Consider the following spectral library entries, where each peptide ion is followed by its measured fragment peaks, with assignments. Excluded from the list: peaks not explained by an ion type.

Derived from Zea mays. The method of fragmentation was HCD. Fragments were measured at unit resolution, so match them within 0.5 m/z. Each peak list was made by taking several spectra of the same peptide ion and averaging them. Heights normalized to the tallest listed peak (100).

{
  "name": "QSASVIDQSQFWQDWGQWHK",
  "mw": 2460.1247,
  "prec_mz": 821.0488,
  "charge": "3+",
  "peaks": [[655.4, 100, "y5"], [159.1, 77, "Imm-W"], [956.6, 63, "y7"], [938.6, 61, "y14 2+"], [1270.7, 60, "y9"], [656.5, 55, "y5 13C"], [841.5, 54, "y6"], [1067.6, 46, "y8-NH3"], [1084.5, 44, "y8"], [1271.7, 44, "y9 13C"], [1417.8, 43, "y10"], [284.3, 41, "y2"], [357.3, 40, "b4-NH3"], [421.3, 38, "y6 2+"], [1418.8, 34, "y10 13C"], [568.4, 34, "b6-H2O"], [470.3, 34, "y3"], [216.2, 31, "b2"]]
}
Confidence: 0.99

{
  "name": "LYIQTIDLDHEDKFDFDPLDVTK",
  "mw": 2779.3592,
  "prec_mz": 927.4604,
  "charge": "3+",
  "peaks": [[249.2, 100, "a2"], [672.5, 94, "y6"], [277.2, 76, "b2"], [136.0, 64, "Imm-Y"], [1132.4, 47, "y19 2+"], [673.5, 29, "y6 13C"], [1196.7, 29, "y10"], [1252.9, 25, "y21 2+"], [853.7, 23, "y14 2+"], [1025.3, 22, "y17 2+"], [1081.9, 20, "y18 2+"], [1049.7, 18, "y9"], [347.3, 18, "y3"], [248.2, 16, "y2"], [934.6, 16, "y8"], [462.3, 15, "y4"], [967.8, 13, "y16 2+"], [1050.6, 11, "y9 13C"], [787.6, 11, "y7"], [935.6, 11, "y8 13C"], [1197.7, 10, "y10 13C"], [147.1, 9, "y1"], [230.2, 9, "y2-H2O"], [1439.9, 8, "y12"], [1324.8, 8, "y11"], [1325.9, 8, "y11 13C"], [390.3, 8, "b3"], [1440.8, 7, "y12 13C"], [1243.9, 7, "y21-H2O 2+"], [1072.7, 7, "y18-H2O 2+"]]
}
Confidence: 0.99